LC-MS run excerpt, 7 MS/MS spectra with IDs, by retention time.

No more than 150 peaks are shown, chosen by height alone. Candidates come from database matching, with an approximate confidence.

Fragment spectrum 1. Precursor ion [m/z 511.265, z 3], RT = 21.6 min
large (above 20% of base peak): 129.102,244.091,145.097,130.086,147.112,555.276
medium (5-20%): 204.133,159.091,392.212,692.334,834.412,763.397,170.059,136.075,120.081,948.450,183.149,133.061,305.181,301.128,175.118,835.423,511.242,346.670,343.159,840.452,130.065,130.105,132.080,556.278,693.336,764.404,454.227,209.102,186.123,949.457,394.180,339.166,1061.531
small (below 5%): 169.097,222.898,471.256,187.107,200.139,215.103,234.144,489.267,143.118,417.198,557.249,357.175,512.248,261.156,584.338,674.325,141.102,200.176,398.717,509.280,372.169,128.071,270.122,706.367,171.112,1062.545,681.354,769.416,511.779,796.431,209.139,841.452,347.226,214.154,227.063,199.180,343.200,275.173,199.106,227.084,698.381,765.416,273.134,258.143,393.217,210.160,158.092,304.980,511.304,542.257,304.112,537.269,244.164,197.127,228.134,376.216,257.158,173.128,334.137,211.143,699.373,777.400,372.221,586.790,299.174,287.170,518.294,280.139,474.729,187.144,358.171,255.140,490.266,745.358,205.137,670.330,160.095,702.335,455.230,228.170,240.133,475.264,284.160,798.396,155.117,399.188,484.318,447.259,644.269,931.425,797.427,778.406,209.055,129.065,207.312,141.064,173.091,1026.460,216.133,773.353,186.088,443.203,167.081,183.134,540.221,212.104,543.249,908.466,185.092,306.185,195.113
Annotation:
147.11 → y1 +K
204.13 → y2 +G
305.18 → y3 +T
392.21 → y4 +S
555.28 → y5 +Y
692.33 → y6 +H
346.67 → y6^2
834.41 → y8 +AA
948.45 → y9 +N
474.73 → y9^2
1061.53 → y10 +L
228.17 → b2 +KV
343.20 → b3 +D
471.26 → b4 +Q
584.34 → b5 +L
698.38 → b6 +N
769.42 → b7 +A
840.45 → b8 +A
129.10 → y1-18
130.09 → y1-17
186.12 → y2-18
187.11 → y2-17
287.17 → y3-18
537.27 → y5-18
674.33 → y6-18
745.36 → y7-18
931.43 → y9-17
586.79 → y11-17^2
210.16 → b2-18
211.14 → b2-17
454.23 → b4-17
284.16 → b5-17^2
681.35 → b6-17
200.18 → a2
280.14 → internal AAH
343.16 → internal VDQ
357.18 → internal DQL
394.18 → internal NAAH
443.20 → internal AAHY
136.08 → imm Y
130.11 → y1-18 iso1
205.14 → y2 iso1
306.19 → y3 iso1
393.22 → y4 iso1
455.23 → b4-17 iso1
556.28 → y5 iso1
693.34 → y6 iso1
835.42 → y8 iso1
841.45 → b8 iso1
949.46 → y9 iso1
Top hit: KVDQLNAAHYSTGK
Conf.: 99%

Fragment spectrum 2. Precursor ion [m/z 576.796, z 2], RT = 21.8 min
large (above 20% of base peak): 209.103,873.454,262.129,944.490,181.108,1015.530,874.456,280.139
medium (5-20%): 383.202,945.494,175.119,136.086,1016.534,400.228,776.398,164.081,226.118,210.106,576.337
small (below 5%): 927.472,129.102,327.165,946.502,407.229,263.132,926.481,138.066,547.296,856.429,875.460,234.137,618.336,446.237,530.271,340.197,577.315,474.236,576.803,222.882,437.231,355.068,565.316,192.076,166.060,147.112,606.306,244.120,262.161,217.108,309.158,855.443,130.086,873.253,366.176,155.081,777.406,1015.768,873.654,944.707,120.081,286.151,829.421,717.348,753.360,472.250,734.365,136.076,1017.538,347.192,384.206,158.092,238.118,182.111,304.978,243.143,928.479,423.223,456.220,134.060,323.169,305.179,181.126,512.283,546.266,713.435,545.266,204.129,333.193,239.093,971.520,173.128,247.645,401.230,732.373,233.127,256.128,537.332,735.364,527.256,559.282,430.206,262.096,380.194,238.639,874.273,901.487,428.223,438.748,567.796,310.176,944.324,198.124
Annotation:
175.12 → y1 +R
400.23 → y3 +PQ
547.30 → y4 +F
618.34 → y5 +A
776.40 → y7 +GT
873.45 → y8 +P
437.23 → y8^2
944.49 → y9 +A
1015.53 → y10 +A
209.10 → b2 +HA
280.14 → b3 +A
753.36 → b8
158.09 → y1-17
286.15 → y2-17
383.20 → y3-17
530.27 → y4-17
380.19 → y7-17^2
855.44 → y8-18
856.43 → y8-17
428.22 → y8-18^2
926.48 → y9-18
927.47 → y9-17
262.13 → b3-18
181.11 → a2
567.80 → p-18^2
155.08 → internal PG
198.12 → internal PQ-28
226.12 → internal PQ
238.12 → internal PGT-18
256.13 → internal PGT
327.17 → internal APGT
474.24 → internal PGTAF
120.08 → imm F
182.11 → a2 iso1
210.11 → b2 iso1
263.13 → b3-18 iso1
384.21 → y3-17 iso1
401.23 → y3 iso1
777.41 → y7 iso1
874.46 → y8 iso1
875.46 → y8 iso2
928.48 → y9-17 iso1
945.49 → y9 iso1
946.50 → y9 iso2
1016.53 → y10 iso1
1017.54 → y10 iso2
Top hit: HAAPGTAFPQR
Conf.: 99%

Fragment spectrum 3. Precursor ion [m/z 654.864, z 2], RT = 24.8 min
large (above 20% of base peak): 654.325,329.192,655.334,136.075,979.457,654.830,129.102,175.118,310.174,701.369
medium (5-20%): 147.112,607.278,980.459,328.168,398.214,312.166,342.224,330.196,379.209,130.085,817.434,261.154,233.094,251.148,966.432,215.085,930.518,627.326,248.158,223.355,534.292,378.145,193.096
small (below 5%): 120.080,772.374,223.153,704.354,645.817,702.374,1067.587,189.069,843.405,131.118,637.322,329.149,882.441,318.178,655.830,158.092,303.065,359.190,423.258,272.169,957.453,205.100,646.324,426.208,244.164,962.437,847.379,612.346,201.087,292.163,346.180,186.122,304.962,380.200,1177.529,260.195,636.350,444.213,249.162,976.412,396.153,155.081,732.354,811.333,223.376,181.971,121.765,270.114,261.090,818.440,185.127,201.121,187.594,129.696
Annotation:
147.11 → y1 +K
248.16 → y2 +T
704.35 → y6
817.43 → y7 +L
930.52 → y8 +L
1067.59 → y9 +H
534.29 → y9^2
379.21 → b3 +LQH
129.10 → y1-18
130.09 → y1-17
359.19 → y3-18
249.16 → y2 iso1
818.44 → y7 iso1
Top hit: LQHLLAQQETK
Conf.: 90%
Another precursor seems to contribute: MGYNAC[Carbamidomethyl]TLHGGK (2+), giving b2 189.07, y3 261.15, y4 398.21, y6 612.35, y7 772.37, y8 843.41, y9 957.45, y11 1177.53

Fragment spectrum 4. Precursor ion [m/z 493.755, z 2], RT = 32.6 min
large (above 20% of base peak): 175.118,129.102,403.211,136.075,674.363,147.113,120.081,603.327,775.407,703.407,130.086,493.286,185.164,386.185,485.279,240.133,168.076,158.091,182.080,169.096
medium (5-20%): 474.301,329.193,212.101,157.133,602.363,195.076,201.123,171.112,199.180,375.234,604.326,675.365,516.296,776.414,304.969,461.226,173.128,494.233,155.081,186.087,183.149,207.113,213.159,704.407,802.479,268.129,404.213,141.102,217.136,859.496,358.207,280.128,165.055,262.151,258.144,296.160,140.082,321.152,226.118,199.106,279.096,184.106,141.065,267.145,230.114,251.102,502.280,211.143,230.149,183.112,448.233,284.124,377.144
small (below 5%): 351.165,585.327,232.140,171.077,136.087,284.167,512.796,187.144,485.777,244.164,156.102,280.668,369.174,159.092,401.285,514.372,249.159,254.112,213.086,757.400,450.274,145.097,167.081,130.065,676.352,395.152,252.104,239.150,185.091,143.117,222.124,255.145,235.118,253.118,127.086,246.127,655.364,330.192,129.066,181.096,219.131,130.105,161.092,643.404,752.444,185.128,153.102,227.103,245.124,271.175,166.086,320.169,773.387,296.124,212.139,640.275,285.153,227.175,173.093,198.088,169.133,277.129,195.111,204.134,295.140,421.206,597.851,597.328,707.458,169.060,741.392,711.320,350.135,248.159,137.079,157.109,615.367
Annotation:
175.12 → y1 +R
403.21 → y3 +PM
516.30 → y4 +I
603.33 → y5 +S
674.36 → y6 +A
775.41 → y7 +T
212.10 → b2 +NP
157.11 → y1-18
158.09 → y1-17
386.19 → y3-17
757.40 → y7-18
195.08 → b2-17
295.14 → b3-18
296.12 → b3-17
184.11 → a2
285.15 → a3
404.21 → y3 iso1
604.33 → y5 iso1
675.37 → y6 iso1
776.41 → y7 iso1
Top hit: NPTASIPMR
Conf.: 99%

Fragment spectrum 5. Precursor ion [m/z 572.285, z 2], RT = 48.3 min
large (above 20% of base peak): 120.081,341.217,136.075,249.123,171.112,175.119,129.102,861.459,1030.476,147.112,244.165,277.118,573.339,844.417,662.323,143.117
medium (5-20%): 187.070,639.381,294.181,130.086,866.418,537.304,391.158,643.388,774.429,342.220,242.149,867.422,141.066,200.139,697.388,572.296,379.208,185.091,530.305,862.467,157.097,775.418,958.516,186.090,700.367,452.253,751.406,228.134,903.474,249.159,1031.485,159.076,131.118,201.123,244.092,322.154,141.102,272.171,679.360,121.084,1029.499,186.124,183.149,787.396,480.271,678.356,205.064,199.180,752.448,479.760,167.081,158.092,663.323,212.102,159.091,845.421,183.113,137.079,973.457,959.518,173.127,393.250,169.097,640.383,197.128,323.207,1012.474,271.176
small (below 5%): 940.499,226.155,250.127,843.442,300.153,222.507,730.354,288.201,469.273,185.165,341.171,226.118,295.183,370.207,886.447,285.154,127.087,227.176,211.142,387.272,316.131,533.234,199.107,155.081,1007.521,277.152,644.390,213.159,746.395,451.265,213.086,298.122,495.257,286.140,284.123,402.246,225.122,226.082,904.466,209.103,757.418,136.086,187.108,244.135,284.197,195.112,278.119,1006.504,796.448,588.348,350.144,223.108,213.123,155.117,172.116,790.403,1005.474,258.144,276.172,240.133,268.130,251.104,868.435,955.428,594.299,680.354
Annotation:
147.11 → y1 +K
294.18 → y2 +F
393.25 → y3 +V
480.27 → y4 +S
537.30 → y5 +G
700.37 → y6 +Y
787.40 → y7 +S
844.42 → y8 +G
973.46 → y9 +E
1030.48 → y10 +G
171.11 → b2 +LG
300.15 → b3 +E
129.10 → y1-18
130.09 → y1-17
276.17 → y2-18
277.15 → y2-17
1012.47 → y10-18
143.12 → a2
226.08 → internal GEG-18
244.09 → internal GEG
120.08 → imm F
136.08 → imm Y
121.08 → imm F iso1
137.08 → imm Y iso1
172.12 → b2 iso1
295.18 → y2 iso1
845.42 → y8 iso1
1031.49 → y10 iso1
Top hit: LGEGSYGSVFK
Conf.: 99%

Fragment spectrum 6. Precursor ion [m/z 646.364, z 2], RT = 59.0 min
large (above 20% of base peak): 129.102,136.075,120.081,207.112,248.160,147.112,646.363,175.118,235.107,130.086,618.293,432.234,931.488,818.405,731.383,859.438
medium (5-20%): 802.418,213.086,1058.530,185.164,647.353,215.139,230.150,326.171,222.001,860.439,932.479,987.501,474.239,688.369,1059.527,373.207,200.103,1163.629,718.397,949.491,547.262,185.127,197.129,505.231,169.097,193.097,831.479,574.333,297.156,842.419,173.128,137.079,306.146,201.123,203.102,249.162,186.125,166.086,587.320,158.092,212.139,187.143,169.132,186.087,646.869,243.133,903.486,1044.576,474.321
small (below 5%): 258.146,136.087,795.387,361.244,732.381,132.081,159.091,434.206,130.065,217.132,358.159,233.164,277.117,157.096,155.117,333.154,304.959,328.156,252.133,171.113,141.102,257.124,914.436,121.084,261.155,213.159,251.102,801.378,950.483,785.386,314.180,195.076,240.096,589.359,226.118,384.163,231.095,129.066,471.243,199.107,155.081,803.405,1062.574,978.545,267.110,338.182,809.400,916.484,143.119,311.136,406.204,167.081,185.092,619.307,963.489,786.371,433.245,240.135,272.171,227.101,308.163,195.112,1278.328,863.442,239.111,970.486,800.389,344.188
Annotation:
147.11 → y1 +K
248.16 → y2 +T
361.24 → y3 +I
474.32 → y4 +L
589.36 → y5 +D
718.40 → y6 +E
831.48 → y7 +I
978.55 → y8 +F
1163.63 → y10 +GQ
186.13 → b2 +KG
314.18 → b3 +Q
574.33 → b5 +FI
818.41 → b7 +ED
931.49 → b8 +L
1044.58 → b9 +I
129.10 → y1-18
130.09 → y1-17
230.15 → y2-18
169.10 → b2-17
297.16 → b3-17
800.39 → b7-18
801.38 → b7-17
903.49 → a8
646.36 → p^2
333.15 → internal GQF
358.16 → internal IED
471.24 → internal IEDL
505.23 → internal FIED
120.08 → imm F
121.08 → imm F iso1
249.16 → y2 iso1
646.87 → p^2 iso1
Top hit: KGQFIEDLITK
Conf.: 99%
Another precursor seems to contribute: ETLFNTLANNR (2+), giving y1 175.12, b2 231.10, y4 474.24, y6 688.37, y7 802.42, y9 1062.57

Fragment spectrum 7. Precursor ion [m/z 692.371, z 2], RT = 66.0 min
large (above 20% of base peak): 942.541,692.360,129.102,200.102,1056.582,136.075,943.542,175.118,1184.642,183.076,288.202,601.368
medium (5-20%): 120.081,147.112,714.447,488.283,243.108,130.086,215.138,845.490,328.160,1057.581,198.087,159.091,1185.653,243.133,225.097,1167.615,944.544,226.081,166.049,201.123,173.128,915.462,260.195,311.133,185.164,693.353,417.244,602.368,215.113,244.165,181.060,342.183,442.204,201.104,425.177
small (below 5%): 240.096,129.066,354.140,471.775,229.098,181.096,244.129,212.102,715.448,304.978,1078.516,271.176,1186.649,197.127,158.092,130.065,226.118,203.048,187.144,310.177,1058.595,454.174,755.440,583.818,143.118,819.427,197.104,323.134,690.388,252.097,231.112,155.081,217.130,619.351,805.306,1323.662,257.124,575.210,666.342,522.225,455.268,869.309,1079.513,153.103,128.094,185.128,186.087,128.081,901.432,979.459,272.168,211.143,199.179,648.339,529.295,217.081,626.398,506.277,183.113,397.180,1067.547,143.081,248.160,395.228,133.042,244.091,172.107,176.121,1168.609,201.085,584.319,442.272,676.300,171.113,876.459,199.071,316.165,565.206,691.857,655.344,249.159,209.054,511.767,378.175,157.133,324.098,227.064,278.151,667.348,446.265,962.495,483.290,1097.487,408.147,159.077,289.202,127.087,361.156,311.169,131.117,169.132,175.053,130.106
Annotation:
175.12 → y1 +R
288.20 → y2 +L
417.24 → y3 +E
488.28 → y4 +A
601.37 → y5 +L
714.45 → y6 +L
845.49 → y7 +M
942.54 → y8 +P
471.78 → y8^2
1056.58 → y9 +N
1184.64 → y10 +Q
200.10 → b2 +AQ
328.16 → b3 +Q
442.20 → b4 +N
158.09 → y1-17
271.18 → y2-17
1167.62 → y10-17
583.82 → y10-18^2
648.34 → y11-17^2
183.08 → b2-17
311.13 → b3-17
425.18 → b4-17
522.23 → b5-17
172.11 → a2
157.13 → internal LA-28
185.13 → internal LA
201.09 → internal AE
201.10 → internal PM-28
212.10 → internal NP
215.11 → internal QN-28
215.14 → internal EL-28
229.10 → internal PM
243.11 → internal QN
243.13 → internal EL
257.12 → internal QQ
342.18 → internal PML
455.27 → internal PMLL
655.34 → internal PMLLAE
176.12 → y1 iso1
289.20 → y2 iso1
584.32 → y10-18^2 iso1
602.37 → y5 iso1
715.45 → y6 iso1
943.54 → y8 iso1
944.54 → y8 iso2
1057.58 → y9 iso1
1168.61 → y10-17 iso1
1185.65 → y10 iso1
1186.65 → y10 iso2
Top hit: AQQNPMLLAELR
Conf.: 99%

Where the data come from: Organism(s): Mus musculus. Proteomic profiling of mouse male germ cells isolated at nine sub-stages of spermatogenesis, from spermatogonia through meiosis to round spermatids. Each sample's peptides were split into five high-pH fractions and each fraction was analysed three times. Digestion protease: trypsin. Which instrument and fragmentation? Q Exactive HF and HCD.